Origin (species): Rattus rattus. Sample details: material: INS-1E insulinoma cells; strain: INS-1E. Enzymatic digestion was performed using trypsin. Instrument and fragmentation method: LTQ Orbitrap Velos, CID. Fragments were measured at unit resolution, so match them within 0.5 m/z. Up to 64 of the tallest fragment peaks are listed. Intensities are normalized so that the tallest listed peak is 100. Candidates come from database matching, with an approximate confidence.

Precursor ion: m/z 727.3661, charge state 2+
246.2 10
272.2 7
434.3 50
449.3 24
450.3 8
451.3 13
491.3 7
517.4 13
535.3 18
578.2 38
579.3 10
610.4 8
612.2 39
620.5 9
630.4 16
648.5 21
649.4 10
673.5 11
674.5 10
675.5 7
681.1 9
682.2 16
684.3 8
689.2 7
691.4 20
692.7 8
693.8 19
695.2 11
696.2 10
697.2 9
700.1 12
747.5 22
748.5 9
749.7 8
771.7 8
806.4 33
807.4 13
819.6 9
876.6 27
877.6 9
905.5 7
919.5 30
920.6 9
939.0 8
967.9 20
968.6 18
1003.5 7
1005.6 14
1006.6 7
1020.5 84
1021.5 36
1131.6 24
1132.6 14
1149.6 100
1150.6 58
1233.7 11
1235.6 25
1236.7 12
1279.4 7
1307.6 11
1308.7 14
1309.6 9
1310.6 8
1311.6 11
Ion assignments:
y2-NH3: 272.2
b1: 434.3
y3: 449.3
y3 iso1: 450.3
b2-H2O: 517.4
b2: 535.3
y4: 578.2
y4 iso1: 579.3
a3: 620.5
b3-H2O: 630.4
b3: 648.5
b3 iso1: 649.4
y5-H2O: 689.2
b4: 747.5
b4 iso1: 748.5
y6: 806.4
y6 iso1: 807.4
b5: 876.6
b5 iso1: 877.6
y7: 919.5
y7 iso1: 920.6
y8-NH3: 1003.5
b6: 1005.6
b6 iso1: 1006.6
y8: 1020.5
y8 iso1: 1021.5
Candidate: (itraq8)-ETLVEEC(cam)NR, 99%
Modifications: an iTRAQ 8-plex tag on the N-terminus and carbamidomethylation on C7; Precursor mass error: -0.6 ppm; Matched intensity: 47%; Order not shown by the fragments: C7-R9